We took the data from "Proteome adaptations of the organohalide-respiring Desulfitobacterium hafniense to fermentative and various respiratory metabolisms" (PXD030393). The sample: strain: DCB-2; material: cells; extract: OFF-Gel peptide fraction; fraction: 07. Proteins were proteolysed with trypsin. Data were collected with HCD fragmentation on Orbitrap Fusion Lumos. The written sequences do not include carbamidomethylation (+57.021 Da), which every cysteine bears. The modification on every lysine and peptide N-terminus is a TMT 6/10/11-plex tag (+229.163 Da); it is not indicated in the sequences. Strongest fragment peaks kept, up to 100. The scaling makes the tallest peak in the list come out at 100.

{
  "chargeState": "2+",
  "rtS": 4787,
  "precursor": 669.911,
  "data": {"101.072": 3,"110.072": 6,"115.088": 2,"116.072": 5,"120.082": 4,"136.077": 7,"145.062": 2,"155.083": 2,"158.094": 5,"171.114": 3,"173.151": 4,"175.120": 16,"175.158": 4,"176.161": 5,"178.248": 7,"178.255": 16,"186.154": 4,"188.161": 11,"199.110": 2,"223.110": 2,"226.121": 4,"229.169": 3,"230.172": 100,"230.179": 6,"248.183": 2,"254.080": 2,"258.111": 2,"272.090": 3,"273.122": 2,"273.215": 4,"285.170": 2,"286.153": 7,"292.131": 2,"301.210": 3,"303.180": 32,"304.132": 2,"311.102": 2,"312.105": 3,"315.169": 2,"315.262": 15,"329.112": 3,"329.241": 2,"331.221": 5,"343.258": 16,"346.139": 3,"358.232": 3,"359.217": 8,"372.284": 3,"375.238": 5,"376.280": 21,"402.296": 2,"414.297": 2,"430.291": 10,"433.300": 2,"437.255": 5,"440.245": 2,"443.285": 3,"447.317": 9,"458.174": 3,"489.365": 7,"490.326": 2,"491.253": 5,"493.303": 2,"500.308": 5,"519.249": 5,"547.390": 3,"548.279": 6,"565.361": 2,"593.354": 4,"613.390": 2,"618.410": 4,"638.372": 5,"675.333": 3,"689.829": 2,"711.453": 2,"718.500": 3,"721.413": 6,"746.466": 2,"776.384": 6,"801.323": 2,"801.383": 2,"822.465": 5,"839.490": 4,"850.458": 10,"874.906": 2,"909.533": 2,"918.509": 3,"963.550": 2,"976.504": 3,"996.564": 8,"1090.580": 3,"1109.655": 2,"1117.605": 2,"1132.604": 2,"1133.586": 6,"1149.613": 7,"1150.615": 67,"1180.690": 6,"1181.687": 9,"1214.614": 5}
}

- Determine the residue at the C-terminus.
  Residue: lysine (K).

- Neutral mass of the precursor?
  Taking the proton mass 1.00728 off the m/z and then multiplying by 2 gives 1337.807 Da.

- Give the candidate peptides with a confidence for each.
  ISYQELK, probability 0.99

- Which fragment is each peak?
  101.07 imm. Q, 136.08 imm. Y, 230.17 tag ion, 315.26 a1, 343.26 b1, 376.28 y1, 402.30 a2, 430.29 b2, 489.37 y2, 565.36 a3, 593.35 b3, 618.41 y3, 721.41 b4, 746.47 y4, 822.47 a5, 850.46 b5, 909.53 y5, 963.55 b6, 996.56 y6

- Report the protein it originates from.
  Molybdopterin oxidoreductase (Dhaf_4570, B8FWS3), residues 631 to 637.

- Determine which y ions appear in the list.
  y1, y2, y3, y4, y5 and y6.